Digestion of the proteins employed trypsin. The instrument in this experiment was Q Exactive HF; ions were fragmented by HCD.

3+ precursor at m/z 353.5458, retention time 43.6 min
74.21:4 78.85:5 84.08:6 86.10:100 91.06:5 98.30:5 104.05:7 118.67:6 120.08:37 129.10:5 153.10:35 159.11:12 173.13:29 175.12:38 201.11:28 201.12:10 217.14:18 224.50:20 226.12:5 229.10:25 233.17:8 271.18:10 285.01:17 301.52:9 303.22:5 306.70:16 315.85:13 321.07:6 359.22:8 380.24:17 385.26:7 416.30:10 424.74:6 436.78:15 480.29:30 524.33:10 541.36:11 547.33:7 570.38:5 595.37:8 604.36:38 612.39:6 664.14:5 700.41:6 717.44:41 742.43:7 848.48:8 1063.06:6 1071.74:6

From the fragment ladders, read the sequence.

The precursor ion at m/z 353.5458 carries charge 3+, so its neutral mass is 1057.616 Da.

The y ions, taken from the C-terminus, build up from water plus a proton (19.018):
y1 175.12: +156.10 = R
y2 303.22: +128.10 = K
y3 416.30: +113.08 = L/I
y4 547.33: +131.03 = M
y5 604.36: +57.03 = G
y6 717.44: +113.08 = L/I
y7 848.48: +131.04 = M
Delta mass, final y ion to intact peptide (MH+): 210.14 = a gap, perhaps L/I + P

Reading, N- to C-terminus: <210.14>MLGMLKR (unresolved stretches are given as masses). L = Leu or Ile.

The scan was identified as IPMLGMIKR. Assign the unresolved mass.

IP accounts for the 210.14 gap (calc. 210.137).
The whole peptide comes to 1057.614 Da, against 1057.616 measured.

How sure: 99%
Labelled peaks: 84.08 is immonium K-17; 86.10 is immonium L/I; 104.05 is immonium M; 175.12 is y(1); 303.22 is y(2); 315.85 is y(8)^3; 359.22 is y(6)^2; 416.30 is y(3); 424.74 is y(7)^2; 547.33 is y(4); 604.36 is y(5); 700.41 is y(6)-17; 717.44 is y(6); 848.48 is y(7)